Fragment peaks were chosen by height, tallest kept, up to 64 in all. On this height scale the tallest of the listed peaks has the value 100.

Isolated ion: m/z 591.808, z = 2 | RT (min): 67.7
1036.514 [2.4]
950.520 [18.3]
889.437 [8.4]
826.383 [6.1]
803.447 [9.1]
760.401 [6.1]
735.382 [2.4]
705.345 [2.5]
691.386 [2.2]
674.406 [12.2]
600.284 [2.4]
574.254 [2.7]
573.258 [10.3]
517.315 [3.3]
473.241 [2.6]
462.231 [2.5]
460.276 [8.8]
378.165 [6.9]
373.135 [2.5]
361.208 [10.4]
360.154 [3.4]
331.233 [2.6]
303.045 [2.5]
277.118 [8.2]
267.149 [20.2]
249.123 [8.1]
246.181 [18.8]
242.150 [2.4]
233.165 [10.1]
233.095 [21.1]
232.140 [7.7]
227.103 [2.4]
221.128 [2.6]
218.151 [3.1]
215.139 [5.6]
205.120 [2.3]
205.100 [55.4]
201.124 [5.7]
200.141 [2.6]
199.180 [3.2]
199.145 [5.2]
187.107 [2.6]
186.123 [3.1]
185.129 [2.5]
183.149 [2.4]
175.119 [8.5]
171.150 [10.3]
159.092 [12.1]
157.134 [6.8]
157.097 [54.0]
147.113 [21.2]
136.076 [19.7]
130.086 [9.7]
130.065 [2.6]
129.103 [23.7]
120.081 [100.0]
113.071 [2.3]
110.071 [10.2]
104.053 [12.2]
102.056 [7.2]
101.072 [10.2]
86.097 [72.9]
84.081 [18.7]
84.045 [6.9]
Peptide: TMFETIVDVK
Reliability: 99%
Runners-up: nothing close
Formula: C53H87N11O17S; Monoisotopic mass: 1181.6002 Da; Bonds covered: 7 of 9; Observed mass: 1181.601 Da
Fragment matches: {"84.05": "imm E-H2O", "84.08": "imm K-NH3", "86.10": "imm L/I", "102.06": "imm E", "104.05": "imm M", "120.08": "imm F", "129.10": "y1-H2O+", "130.09": "y1-NH3+", "147.11": "y1+", "205.10": "a2+", "215.14": "internal-TI", "233.10": "b2+", "246.18": "y2+", "249.12": "internal-FE-CO", "277.12": "internal-FE", "360.15": "internal-FET-H2O", "361.21": "y3+", "378.17": "internal-FET", "460.28": "y4+", "674.41": "y6+", "803.45": "y7+", "950.52": "y8+"}

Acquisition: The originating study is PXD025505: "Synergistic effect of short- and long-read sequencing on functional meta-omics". Recorded for this sample: organism: human gut metagenome; material: feces; clinical group: healthy; extract: protein fraction from sequential DNA/RNA/protein extraction, in-gel tryptic digest. Proteins were proteolysed with trypsin. Mass spectrometer used: Q Exactive HF.